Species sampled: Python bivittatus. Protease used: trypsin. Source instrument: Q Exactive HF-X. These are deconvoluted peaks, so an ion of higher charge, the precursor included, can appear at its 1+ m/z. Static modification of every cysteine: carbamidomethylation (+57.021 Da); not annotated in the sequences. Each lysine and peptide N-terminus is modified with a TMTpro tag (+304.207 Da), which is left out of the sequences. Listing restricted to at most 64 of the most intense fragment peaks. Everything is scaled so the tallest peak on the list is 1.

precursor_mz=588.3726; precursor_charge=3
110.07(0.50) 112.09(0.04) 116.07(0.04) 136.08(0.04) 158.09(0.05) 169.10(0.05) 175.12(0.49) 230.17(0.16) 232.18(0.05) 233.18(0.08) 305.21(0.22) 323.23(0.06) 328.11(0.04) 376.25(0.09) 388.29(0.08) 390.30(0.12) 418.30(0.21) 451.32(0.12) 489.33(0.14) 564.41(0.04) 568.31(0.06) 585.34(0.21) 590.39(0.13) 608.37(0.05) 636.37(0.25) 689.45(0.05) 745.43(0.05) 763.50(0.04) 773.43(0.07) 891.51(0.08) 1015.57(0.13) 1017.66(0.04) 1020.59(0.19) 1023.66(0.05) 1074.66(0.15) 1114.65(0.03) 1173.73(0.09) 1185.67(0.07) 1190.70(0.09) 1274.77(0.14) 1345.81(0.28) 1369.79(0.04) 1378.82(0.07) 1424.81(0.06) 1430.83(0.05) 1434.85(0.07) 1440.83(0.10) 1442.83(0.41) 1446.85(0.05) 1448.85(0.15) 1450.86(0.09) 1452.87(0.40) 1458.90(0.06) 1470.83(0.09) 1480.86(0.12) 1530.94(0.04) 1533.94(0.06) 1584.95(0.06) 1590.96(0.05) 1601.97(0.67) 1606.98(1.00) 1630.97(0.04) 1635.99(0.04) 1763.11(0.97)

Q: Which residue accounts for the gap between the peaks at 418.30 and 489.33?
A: That is a gap of 71.03, so it matches alanine (A) (residue mass 71.04).

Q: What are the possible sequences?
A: IATVGKPALER
Assignment confidence: 0.99

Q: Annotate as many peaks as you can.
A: y1 +R 175.12, y5 585.34, y7 +GK 1074.66, y8 +V 1173.73, y9 +T 1274.77, y10 +A 1345.81, b1 +I 418.30, b2 +A 489.33, b3 +T 590.39, b4 +V 689.45, y1-NH3 158.09, y5-NH3 568.31, a1 390.30, prec 1763.11, immonium R-NH3 112.09, whole tag 305.21

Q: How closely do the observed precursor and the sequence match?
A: Calc. m/z 588.3727, error -0.1 ppm.

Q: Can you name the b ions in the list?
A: b1, b2, b3 and b4.

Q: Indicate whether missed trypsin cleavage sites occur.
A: No, none.

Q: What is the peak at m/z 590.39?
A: Peak m/z 590.39 -> b3: the first 3 residues (IAT), charge 1+.